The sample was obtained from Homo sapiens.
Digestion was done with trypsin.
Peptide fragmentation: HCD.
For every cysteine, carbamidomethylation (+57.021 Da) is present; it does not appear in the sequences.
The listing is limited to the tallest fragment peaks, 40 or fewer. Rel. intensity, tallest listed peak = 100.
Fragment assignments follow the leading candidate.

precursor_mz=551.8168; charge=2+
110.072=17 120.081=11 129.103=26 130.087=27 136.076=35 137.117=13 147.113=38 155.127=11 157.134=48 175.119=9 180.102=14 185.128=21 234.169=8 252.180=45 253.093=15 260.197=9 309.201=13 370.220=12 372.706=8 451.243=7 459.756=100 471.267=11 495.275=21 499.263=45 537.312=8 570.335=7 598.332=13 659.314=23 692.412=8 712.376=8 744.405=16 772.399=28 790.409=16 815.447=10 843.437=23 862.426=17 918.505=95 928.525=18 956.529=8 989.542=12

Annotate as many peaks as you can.
120.08 -> Imm-F; 129.10 -> y1-H2O; 130.09 -> y1-NH3; 147.11 -> y1; 157.13 -> a2; 185.13 -> b2; 260.20 -> y2; 451.24 -> y7-NH3++; 459.76 -> y7++; 495.28 -> y8++; 659.31 -> PEREF internal; 692.41 -> y5; 772.40 -> PEREFI internal; 815.45 -> a7; 843.44 -> b7; 918.51 -> y7; 928.53 -> a8; 956.53 -> b8; 989.54 -> y8

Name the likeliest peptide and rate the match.
LAPEREFIK - almost certain

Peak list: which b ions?
b2, b7 and b8.

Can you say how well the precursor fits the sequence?
Referenced to the computed m/z of 551.8164, the error is +0.7 ppm.